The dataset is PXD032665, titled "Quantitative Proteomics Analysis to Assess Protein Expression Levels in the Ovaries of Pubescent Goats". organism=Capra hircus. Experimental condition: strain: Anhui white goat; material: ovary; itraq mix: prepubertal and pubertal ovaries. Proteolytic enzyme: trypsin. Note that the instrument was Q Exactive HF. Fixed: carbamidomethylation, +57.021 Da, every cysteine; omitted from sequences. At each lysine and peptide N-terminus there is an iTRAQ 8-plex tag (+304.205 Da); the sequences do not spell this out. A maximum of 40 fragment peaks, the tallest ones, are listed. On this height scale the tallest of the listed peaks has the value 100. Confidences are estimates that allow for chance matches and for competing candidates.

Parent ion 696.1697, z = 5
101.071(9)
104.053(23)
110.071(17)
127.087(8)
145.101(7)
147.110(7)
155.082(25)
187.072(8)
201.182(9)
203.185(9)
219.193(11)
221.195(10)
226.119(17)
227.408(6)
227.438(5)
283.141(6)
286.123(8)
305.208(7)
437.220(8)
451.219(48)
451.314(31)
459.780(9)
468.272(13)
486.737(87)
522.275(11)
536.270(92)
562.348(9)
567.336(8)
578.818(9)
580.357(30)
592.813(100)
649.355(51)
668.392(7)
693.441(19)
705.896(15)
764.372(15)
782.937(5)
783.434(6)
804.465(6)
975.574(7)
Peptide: TGDGEHAVLLLPGMLGSGETDFGPQIEK (prob. 90%)
Calculated mass: 3475.8118 Da; Intensity explained: 83%; From protein: Biphenyl hydrolase like (BPHL, A0A8C2SIE7); Position in protein: 72-99; Taxon: Capra hircus; Precursor neutral mass: 3475.812 Da; Residues whose order the peaks leave open: T1-E5, P12-G13, M14-F22, P24-Q25
Fragment matches: {"592.81": "b9 2+", "536.27": "b8 2+", "486.74": "b7 2+", "649.36": "b10 2+", "451.22": "b6 2+", "451.31": "y1", "580.36": "y2", "155.08": "internal PG", "104.05": "imm. M", "693.44": "y3", "226.12": "internal PQ", "110.07": "imm. H", "764.37": "b5", "705.90": "b11 2+", "459.78": "y5 2+", "562.35": "y2-H2O", "101.07": "imm. Q", "127.09": "internal PG-CO", "286.12": "internal PGM", "187.07": "internal GE", "975.57": "y6", "783.43": "b13 2+ iso1", "283.14": "internal GPQ", "782.94": "b13 2+"}